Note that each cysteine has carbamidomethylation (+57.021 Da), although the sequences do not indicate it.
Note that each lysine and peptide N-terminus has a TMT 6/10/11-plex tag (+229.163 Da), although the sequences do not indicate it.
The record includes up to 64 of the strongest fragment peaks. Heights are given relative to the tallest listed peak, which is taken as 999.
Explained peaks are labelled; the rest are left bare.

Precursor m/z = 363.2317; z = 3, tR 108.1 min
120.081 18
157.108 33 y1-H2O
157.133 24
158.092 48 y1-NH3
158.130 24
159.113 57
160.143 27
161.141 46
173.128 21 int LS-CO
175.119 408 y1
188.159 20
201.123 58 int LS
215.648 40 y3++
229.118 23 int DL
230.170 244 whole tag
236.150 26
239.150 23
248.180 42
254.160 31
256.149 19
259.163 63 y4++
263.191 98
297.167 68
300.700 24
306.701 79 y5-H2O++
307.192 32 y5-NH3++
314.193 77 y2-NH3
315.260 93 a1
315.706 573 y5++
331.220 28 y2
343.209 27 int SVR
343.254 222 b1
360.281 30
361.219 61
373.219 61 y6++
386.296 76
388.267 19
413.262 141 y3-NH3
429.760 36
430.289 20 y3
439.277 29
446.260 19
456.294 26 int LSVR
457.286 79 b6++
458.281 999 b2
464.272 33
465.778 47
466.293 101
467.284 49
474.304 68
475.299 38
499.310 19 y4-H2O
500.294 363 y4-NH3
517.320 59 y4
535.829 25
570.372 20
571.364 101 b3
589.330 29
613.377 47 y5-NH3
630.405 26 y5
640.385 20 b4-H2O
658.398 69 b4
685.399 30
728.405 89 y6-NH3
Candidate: LDLSVRR (0.95)
Calculated monoisotopic mass: 1086.6712 Da
Explained intensity: 77%
Backbone bonds with an ion: 6 of 6
Order not fixed by the main ion series: none

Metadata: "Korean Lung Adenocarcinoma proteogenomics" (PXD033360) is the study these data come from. Species of origin: Homo sapiens. Experimental condition: material: lung tissue; clinical group: never-smoker lung adenocarcinoma without EGFR or ALK alteration; extract: tryptic peptides, high-pH reversed-phase fraction, global proteome; fraction: 9. Peptides were produced with trypsin as the protease. Mass spectrometer: Q Exactive. Fragmentation method: HCD.